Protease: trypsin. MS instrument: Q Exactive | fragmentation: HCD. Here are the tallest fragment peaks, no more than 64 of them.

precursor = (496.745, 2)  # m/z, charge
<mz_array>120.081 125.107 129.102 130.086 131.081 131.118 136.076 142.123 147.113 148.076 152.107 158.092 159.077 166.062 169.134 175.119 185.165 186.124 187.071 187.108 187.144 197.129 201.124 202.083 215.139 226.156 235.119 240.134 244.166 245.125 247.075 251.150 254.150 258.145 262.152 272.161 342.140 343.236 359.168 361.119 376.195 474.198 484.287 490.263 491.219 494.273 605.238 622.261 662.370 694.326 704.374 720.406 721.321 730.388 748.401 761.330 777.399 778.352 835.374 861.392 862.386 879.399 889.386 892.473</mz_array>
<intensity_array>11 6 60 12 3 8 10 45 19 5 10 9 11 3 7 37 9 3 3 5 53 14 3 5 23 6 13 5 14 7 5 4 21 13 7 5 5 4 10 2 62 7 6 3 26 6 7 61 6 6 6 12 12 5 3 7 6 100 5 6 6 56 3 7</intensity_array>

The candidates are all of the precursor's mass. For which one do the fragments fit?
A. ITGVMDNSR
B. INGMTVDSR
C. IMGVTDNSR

ITGVMDNSR (A). In terms of matched b and y ions, the counts are 9 for A, 3 for B and 5 for C.

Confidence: almost certain, 99%
Peak assignments: 131.081 is int TG-CO, 158.092 is y1-NH3, 159.077 is int TG, 175.119 is y1, 187.144 is a2, 197.129 is b2-H2O, 202.083 is int NS, 215.139 is b2, 240.134 is int TGV-H2O, 244.166 is a3, 245.125 is y2-NH3, 247.075 is int MD, 254.150 is b3-H2O, 258.145 is int TGV, 262.152 is y2, 272.161 is b3, 359.168 is y3-NH3, 361.119 is int MDN, 376.195 is y3, 474.198 is y4-NH3, 491.219 is y4, 605.238 is y5-NH3, 622.261 is y5, 761.330 is y7-NH3, 778.352 is y7, 861.392 is y8-H2O, 879.399 is y8